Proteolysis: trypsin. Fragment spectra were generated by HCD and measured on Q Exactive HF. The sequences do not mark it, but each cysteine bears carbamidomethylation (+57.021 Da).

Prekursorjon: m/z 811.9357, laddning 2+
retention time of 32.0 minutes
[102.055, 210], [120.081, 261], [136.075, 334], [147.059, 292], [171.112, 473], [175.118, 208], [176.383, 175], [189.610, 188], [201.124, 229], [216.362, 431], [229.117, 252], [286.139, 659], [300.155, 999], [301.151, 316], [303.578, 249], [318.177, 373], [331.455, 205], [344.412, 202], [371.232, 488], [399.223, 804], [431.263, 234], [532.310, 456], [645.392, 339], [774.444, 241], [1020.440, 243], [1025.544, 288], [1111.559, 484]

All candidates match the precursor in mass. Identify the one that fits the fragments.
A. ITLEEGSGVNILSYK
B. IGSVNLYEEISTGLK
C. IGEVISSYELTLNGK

Selected: C, IGEVISSYELTLNGK. Matched b and y ions: 0 for A, 1 for B and 9 for C.

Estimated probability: 99%
What each peak is:
  318.177 y3
  431.263 y4
  532.310 y5
  645.392 y6
  774.444 y7
  1111.559 y10
  171.112 b2
  300.155 b3
  399.223 b4
  301.151 y3-NH3
  201.124 internal IS
  229.117 internal EV
  286.139 internal GEV
  102.055 imm(E)
  136.075 imm(Y)